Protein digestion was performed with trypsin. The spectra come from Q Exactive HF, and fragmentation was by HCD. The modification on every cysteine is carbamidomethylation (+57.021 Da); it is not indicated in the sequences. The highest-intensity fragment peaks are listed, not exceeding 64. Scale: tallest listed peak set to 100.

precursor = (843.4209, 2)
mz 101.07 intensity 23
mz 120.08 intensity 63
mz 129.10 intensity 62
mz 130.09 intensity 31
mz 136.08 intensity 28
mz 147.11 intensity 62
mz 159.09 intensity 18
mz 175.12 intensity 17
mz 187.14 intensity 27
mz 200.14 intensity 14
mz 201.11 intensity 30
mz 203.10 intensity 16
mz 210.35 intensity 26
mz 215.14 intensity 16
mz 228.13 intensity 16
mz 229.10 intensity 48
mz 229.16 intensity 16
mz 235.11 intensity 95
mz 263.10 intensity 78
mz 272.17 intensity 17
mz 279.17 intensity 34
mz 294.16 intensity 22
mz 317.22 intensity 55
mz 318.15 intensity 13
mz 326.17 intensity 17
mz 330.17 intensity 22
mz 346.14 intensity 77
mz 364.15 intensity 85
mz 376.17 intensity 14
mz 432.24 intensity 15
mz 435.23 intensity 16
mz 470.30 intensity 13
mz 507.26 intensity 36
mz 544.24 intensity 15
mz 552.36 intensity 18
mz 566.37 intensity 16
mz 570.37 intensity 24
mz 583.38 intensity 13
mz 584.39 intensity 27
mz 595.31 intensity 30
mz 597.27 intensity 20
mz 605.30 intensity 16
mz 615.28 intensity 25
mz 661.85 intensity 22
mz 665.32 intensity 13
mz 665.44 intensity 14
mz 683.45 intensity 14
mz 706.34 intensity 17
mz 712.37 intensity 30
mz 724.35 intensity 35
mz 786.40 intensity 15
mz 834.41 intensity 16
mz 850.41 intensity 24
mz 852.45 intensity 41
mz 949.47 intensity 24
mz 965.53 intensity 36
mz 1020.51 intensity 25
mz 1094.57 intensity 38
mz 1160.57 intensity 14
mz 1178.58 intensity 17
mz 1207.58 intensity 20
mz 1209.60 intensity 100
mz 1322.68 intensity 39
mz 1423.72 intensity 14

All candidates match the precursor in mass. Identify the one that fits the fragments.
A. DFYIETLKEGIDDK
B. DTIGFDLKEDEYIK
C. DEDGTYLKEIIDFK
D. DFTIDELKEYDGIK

Best fit: D

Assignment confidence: 0.99
Assignments: {"1209.60": "y10", "235.11": "a2", "364.15": "b3", "263.10": "b2", "346.14": "b3-H2O", "120.08": "immonium F", "129.10": "y1-H2O", "147.11": "y1", "317.22": "y3", "852.45": "y7", "1322.68": "y11", "1094.57": "y9", "965.53": "y8", "724.35": "y6", "130.09": "y1-NH3", "712.37": "y12(2+)", "595.31": "y5", "136.08": "immonium Y", "187.14": "int TI-CO", "661.85": "y11(2+)", "330.17": "int TID", "706.34": "y6-H2O", "605.30": "y10(2+)", "215.14": "int TI", "834.41": "precursor-H2O(2+)", "432.24": "y4", "1423.72": "y12"}